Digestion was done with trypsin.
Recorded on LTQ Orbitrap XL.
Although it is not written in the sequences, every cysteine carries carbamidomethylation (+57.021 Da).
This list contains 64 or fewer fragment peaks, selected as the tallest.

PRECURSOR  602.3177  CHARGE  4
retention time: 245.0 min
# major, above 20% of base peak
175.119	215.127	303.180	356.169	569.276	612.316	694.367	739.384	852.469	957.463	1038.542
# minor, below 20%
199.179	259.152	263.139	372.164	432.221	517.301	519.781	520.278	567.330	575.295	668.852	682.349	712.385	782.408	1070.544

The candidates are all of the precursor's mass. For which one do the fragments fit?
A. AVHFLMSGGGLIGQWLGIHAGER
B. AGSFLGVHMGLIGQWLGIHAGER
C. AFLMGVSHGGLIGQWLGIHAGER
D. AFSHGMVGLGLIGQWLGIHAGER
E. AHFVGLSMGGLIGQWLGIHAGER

E, namely AHFVGLSMGGLIGQWLGIHAGER.

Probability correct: 0.99
Explained peaks: 739.38: y7 | 612.32: y11++ | 569.28: y5 | 852.47: y8 | 957.46: b10 | 694.37: b7-H2O | 356.17: b3 | 1038.54: y9 | 175.12: y1 | 668.85: y12++ | 372.16: GQW internal | 520.28: y9++ M+1 | 712.39: b7 | 575.30: y10-NH3++ | 519.78: y9++ | 782.41: y15++ | 1070.54: b11 | 432.22: y4